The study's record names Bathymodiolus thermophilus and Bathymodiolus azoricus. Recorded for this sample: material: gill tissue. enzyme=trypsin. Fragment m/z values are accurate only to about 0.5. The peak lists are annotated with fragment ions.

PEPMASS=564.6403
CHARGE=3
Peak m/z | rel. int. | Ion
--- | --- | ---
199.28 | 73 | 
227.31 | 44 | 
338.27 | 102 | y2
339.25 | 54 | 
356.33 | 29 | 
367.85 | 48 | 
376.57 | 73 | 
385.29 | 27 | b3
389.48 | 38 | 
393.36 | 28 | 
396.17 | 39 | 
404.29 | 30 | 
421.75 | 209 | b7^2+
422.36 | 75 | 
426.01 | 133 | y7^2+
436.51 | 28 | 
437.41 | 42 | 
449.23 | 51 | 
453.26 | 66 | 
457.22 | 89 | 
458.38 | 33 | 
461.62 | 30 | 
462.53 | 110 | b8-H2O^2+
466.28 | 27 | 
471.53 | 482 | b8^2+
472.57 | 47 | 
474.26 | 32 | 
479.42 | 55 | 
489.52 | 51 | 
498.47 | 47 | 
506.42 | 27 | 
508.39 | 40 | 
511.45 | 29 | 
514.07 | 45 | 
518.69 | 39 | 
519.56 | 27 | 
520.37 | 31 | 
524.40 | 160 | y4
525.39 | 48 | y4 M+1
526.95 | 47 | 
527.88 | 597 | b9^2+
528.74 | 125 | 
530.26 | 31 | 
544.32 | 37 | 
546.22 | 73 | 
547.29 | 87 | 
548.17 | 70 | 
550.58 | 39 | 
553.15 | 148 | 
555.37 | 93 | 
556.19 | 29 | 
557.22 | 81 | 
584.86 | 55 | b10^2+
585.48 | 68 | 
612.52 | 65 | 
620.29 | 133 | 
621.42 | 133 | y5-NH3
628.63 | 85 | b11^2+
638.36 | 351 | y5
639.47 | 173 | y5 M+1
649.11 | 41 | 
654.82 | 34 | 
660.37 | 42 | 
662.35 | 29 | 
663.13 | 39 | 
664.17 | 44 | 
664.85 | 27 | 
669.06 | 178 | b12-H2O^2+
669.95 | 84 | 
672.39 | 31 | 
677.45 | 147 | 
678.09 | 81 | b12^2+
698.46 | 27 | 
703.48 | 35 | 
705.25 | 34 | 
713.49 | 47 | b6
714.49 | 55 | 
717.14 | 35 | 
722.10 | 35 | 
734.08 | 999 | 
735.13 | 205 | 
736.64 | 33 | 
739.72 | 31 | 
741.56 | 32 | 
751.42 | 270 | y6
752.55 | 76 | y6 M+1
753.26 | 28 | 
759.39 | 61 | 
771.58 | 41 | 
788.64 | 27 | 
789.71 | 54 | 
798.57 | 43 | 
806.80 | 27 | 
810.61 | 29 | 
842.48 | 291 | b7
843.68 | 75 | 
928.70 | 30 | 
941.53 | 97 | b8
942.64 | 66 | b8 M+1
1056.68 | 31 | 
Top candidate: RIDLSQEVLNSVYR [high, 99%]
Mods: none
Precursor error: -0.7 ppm
Explained intensity: 43%
Cleavages seen: 8 of 13
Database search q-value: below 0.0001
Precursor neutral mass: 1690.899 Da
Residues whose order the peaks leave open: R1-D3, L4-Q6, Y13-R14